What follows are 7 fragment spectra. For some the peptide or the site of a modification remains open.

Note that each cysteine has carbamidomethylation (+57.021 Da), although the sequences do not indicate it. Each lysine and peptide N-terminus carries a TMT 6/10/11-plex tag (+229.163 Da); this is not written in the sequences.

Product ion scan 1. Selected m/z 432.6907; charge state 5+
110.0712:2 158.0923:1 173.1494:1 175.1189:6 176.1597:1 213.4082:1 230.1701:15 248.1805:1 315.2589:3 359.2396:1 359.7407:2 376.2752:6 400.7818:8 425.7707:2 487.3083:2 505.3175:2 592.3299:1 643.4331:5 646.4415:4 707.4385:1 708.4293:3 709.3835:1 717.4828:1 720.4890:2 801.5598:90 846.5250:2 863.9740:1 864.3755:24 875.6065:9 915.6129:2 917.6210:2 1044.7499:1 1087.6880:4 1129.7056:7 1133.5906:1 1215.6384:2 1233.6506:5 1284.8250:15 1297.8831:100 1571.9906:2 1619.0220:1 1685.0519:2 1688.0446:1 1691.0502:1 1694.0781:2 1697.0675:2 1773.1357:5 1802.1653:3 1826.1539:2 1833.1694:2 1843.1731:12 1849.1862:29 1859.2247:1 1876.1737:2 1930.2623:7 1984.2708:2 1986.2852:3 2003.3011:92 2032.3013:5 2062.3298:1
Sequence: AKGKPDAAKK [90%]
Peak annotations:
230.17: whole tag
376.28: y1
487.31: y5-NH3 2+
875.61: y4
1087.69: y6
1284.83: b6
1859.22: y9

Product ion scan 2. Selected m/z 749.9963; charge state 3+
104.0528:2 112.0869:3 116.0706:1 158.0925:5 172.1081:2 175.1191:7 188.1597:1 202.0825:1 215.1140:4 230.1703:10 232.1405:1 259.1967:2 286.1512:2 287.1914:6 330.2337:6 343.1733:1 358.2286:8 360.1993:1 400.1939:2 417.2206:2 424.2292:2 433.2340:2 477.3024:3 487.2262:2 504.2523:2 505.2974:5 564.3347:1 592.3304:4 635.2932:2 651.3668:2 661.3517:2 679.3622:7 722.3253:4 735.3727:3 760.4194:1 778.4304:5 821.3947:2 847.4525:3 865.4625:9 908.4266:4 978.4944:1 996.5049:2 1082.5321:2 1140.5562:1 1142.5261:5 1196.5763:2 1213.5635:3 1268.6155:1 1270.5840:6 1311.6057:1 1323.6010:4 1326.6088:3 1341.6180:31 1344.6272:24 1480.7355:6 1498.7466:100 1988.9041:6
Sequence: no confident match

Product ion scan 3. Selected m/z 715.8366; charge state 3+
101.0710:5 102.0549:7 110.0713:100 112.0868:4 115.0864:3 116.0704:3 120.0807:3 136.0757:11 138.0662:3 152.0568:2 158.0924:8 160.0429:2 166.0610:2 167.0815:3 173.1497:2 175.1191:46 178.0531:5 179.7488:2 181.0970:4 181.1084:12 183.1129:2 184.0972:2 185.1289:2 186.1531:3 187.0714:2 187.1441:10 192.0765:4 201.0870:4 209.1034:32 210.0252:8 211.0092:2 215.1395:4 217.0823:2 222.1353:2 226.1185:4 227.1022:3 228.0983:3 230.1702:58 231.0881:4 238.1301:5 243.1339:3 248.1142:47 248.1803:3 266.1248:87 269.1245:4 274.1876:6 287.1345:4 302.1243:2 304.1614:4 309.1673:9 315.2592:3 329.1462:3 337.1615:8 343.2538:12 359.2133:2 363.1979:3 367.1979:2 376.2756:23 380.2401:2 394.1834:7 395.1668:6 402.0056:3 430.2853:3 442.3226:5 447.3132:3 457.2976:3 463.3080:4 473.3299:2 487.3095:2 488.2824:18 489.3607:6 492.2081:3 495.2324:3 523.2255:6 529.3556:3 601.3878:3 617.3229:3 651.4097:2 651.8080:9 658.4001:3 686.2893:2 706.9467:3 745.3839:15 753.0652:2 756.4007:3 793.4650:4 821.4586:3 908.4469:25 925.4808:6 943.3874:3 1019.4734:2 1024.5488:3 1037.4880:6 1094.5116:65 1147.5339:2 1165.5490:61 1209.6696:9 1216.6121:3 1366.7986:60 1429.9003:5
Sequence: no reliable match

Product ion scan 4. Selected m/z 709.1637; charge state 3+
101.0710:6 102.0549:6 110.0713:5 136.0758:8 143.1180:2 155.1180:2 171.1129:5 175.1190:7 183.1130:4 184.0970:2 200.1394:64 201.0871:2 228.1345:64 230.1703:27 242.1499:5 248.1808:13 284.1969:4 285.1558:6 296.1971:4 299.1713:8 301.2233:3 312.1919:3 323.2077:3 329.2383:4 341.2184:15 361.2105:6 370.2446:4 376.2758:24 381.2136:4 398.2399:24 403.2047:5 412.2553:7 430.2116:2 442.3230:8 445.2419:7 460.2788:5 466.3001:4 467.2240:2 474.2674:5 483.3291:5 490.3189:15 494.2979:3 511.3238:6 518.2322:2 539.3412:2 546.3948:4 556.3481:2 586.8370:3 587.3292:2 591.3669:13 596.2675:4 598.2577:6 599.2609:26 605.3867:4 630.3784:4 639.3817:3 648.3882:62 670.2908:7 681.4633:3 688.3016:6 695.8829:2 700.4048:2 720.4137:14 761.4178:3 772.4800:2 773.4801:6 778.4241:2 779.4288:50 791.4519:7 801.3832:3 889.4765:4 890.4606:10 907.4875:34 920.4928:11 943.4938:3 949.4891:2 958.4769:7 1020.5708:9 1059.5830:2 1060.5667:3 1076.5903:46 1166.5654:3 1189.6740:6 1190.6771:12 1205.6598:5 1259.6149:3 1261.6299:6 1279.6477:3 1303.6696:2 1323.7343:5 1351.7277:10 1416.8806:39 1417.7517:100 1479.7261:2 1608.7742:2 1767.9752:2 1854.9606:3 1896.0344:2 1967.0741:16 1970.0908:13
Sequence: no reliable match

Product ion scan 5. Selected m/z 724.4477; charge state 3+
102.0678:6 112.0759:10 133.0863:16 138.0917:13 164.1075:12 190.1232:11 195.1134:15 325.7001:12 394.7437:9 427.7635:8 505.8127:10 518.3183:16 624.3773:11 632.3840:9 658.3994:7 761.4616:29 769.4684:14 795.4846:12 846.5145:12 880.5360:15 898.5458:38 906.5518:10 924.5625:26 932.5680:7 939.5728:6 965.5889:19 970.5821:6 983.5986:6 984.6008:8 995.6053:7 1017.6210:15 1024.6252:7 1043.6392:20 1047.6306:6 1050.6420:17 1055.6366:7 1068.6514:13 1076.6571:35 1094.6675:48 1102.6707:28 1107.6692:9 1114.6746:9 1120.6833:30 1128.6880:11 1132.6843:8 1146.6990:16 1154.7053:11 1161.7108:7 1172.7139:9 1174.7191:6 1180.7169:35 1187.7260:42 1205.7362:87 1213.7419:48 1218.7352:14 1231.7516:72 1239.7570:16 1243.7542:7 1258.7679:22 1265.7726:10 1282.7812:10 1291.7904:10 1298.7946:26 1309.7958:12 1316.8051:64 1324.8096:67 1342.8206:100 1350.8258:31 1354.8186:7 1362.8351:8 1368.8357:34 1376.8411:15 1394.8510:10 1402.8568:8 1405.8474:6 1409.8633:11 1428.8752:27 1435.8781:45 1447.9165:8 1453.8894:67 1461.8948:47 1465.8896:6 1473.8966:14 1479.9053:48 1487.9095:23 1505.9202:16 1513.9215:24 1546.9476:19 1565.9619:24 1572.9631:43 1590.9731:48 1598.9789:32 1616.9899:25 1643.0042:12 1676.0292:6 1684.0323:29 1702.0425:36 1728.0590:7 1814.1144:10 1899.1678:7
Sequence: MEKLPALFFLFK [35%]
Peak annotations:
1043.64: y6
1114.67: y7
1324.81: y9

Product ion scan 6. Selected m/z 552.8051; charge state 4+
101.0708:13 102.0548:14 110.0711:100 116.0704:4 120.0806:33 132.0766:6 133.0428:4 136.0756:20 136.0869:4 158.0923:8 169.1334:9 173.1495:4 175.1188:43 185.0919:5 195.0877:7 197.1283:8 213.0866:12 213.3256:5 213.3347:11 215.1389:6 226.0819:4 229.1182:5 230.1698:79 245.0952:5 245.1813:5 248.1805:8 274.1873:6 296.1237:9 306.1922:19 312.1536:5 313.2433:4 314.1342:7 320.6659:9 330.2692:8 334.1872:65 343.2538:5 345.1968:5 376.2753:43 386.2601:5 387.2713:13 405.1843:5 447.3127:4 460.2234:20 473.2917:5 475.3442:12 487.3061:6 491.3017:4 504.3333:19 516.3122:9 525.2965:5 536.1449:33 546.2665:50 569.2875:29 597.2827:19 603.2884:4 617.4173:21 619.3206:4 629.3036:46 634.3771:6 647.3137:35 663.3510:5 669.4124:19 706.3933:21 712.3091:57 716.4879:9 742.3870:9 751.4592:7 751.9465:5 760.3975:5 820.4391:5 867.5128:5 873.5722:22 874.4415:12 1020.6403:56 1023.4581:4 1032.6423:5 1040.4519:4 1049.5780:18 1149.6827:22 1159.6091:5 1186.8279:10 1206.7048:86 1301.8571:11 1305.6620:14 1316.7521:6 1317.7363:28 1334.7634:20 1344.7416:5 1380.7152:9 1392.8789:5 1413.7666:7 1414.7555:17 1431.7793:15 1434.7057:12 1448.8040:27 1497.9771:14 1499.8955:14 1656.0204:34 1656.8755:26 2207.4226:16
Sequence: no confident match

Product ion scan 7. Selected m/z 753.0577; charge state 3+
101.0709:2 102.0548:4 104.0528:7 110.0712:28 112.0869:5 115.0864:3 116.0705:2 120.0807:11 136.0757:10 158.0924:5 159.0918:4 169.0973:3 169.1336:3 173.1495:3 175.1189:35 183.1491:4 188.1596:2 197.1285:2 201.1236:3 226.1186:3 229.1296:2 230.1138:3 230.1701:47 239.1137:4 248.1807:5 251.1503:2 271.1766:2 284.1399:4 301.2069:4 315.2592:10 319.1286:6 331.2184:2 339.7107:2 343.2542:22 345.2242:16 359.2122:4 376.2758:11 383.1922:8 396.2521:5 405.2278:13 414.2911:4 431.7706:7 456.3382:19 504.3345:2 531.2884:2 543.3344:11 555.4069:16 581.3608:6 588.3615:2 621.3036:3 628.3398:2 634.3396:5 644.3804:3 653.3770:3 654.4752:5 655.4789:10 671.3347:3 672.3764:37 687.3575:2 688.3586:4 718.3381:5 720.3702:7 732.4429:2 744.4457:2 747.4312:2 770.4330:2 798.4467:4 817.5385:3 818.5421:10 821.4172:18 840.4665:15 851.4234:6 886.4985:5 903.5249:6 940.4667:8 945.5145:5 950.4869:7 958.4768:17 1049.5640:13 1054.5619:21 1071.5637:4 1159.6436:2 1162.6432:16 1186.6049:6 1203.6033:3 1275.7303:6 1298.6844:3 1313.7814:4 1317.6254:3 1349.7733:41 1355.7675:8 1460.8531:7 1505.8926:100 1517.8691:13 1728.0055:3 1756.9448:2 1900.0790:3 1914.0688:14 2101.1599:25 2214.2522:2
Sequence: no peptide assigned

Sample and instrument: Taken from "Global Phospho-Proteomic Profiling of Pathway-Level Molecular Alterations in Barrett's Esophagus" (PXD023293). Sampled organism(s): Homo sapiens. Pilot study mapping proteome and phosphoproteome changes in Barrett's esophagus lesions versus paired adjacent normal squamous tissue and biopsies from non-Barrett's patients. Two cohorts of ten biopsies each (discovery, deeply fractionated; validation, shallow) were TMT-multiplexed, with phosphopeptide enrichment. Peptides were generated by digestion with trypsin. Instrument = Q Exactive HF-X. The peak lists were processed by MaxQuant, which moves fragments of known charge to their 1+ m/z.